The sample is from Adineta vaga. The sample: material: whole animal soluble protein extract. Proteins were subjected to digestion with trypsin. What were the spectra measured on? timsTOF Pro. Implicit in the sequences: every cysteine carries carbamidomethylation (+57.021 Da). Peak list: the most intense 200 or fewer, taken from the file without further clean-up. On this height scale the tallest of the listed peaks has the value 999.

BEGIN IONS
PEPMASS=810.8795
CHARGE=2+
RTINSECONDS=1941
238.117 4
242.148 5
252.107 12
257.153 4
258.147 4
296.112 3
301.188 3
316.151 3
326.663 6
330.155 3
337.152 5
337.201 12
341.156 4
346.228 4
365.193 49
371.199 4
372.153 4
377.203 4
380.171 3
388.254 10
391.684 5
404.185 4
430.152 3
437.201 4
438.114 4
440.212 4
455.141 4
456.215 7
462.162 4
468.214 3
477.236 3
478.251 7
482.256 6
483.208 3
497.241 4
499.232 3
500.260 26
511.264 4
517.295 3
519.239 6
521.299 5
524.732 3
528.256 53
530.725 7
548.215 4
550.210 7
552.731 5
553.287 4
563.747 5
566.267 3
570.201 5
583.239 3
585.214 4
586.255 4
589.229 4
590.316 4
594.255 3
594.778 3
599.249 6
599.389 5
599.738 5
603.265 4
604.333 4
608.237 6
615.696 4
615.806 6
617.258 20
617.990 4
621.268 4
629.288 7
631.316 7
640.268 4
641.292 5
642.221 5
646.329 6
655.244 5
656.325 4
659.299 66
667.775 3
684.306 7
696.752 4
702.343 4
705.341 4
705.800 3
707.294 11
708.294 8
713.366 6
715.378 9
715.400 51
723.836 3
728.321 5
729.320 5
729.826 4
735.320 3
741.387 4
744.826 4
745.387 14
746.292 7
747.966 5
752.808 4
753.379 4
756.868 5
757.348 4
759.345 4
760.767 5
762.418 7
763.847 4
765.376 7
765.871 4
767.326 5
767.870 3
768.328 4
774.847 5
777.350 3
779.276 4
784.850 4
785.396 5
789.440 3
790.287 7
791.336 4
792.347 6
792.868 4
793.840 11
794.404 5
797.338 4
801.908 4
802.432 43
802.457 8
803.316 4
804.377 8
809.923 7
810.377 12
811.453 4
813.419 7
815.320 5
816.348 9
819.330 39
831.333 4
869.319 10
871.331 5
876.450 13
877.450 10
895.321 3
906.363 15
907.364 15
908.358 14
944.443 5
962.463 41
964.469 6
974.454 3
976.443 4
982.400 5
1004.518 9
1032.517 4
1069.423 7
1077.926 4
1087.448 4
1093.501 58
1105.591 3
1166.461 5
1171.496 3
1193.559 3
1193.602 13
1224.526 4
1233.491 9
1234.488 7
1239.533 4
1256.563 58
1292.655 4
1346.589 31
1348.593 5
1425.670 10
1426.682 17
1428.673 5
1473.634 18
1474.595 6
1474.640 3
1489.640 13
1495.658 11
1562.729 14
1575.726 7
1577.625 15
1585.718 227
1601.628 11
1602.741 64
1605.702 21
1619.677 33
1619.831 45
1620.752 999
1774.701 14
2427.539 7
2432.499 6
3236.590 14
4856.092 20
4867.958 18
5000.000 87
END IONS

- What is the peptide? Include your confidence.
  #1 GHGLYMCSPTEIQK - high, 99%

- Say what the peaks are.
  b3 (252.107), y2-NH3 (258.147), a4 (337.201), b4 (365.193), y3 (388.254), int YMC (455.141), a5 (500.260), y4 (517.295), b5 (528.256), b10++ (552.731), b11++ (617.258), b6-H2O (641.292), b6 (659.299), y6 (715.400), b13-NH3++ (729.320), b13-NH3++ isotope (729.826), y7-NH3 (785.396), a7 (791.336), y7 (802.432), b7 (819.330), b8 (906.363), b8 isotope (907.364), y8-H2O (944.443), y8 (962.463), y9 (1093.501), b11 (1233.491), b11 isotope (1234.488), y10-NH3 (1239.533), y10 (1256.563), b12 (1346.589), y12 (1426.682), parent (1620.752)

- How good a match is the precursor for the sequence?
  The calculated value is m/z 810.8791, and the resulting error is +0.5 ppm.

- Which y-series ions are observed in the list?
  y3, y4, y6, y7, y8, y9, y10 and y12.

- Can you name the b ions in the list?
  b3, b4, b5, b6, b7, b8, b10, b11 and b12.

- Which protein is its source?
  V-SNARE coiled-coil homology domain-containing protein (BJG266_LOCUS10342, A0A813ZGL0, Adineta steineri), residues 1317 to 1330 (shared; other genes: 15).